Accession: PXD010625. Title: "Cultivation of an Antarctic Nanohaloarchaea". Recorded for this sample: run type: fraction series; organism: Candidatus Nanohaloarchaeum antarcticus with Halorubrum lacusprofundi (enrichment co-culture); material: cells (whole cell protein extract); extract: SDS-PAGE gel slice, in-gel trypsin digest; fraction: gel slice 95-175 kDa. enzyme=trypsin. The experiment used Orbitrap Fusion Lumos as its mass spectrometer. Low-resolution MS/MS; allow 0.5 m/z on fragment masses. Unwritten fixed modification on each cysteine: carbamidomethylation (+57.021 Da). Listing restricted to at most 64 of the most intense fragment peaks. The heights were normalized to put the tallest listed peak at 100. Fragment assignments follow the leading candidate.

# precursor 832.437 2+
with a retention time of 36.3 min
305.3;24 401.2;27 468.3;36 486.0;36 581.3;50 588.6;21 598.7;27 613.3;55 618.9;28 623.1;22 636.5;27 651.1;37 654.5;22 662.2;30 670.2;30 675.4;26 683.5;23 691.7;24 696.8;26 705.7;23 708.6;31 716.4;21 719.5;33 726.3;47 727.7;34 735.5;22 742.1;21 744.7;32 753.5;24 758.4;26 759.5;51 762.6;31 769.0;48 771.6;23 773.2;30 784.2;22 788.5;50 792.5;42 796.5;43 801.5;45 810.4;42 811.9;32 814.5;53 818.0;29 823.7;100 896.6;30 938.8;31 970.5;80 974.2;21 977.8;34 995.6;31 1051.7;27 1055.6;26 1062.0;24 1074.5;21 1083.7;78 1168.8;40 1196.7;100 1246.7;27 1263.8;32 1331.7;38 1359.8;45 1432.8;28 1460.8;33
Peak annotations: y3 = 305.3, y4 = 468.3, y5 = 581.3, y8 = 938.8, y9 = 1051.7, y11 = 1263.8, b3 = 401.2, b5 = 613.3, b6 = 726.3, b8 = 970.5, b8++ = 486.0, b9 = 1083.7, b10 = 1196.7, b11 = 1359.8, b12 = 1460.8, y11-NH3 = 1246.7, a9 = 1055.6, a12 = 1432.8, parent-H2O++ = 823.7
Likeliest peptide: ERDPDLPFILYTGK (prob. 0.99)
PTMs: none; Molecular formula: C77H118N18O23; Measured neutral mass: 1662.859 Da; Residues whose order the peaks leave open: E1-D3, P4-D5, P7-F8, G13-K14